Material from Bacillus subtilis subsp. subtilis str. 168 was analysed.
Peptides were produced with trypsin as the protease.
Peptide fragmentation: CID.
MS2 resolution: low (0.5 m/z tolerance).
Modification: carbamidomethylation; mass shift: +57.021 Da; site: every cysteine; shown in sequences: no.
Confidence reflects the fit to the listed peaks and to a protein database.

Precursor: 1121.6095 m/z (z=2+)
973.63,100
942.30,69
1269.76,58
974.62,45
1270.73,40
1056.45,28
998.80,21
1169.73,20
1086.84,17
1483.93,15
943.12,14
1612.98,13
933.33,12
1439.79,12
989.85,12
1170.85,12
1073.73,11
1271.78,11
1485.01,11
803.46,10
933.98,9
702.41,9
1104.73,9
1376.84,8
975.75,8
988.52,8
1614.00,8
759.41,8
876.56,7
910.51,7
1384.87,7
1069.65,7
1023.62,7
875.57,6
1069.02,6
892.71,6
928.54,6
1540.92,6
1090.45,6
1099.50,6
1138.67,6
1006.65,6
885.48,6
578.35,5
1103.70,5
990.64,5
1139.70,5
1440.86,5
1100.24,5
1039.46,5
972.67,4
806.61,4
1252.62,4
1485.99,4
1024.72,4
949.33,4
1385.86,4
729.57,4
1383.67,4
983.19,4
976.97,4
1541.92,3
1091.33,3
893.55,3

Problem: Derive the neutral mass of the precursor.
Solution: 2241.204 Da, i.e. (m/z − 1.00728) × 2.

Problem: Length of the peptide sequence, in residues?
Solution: The peptide has 21 residues.

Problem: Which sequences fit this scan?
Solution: RGVEFLTGLPVTNVEGNVIDL, probability 99%

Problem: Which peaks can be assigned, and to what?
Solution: 702.41 = b6 | 759.41 = y7 | 803.46 = b7 | 942.30 = b18(2+) | 972.67 = y9 | 973.63 = b9 | 974.62 = b9 isotope | 998.80 = b19(2+) | 1073.73 = y10 | 1169.73 = b11 | 1170.85 = b11 isotope | 1269.76 = y12 | 1384.87 = b13 | 1385.86 = b13 isotope | 1439.79 = y14 | 1440.86 = y14 isotope | 1483.93 = b14 | 1485.01 = b14 isotope | 1540.92 = y15 | 1541.92 = y15 isotope | 1612.98 = b15 | 1614.00 = b15 isotope

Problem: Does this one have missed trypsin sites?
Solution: The count is 1, after R1.

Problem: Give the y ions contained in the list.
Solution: y7, y9, y10, y12, y14 and y15.

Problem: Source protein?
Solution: NADH dehydrogenase-like protein YjlD (yjlD, P80861), residues 221 to 241.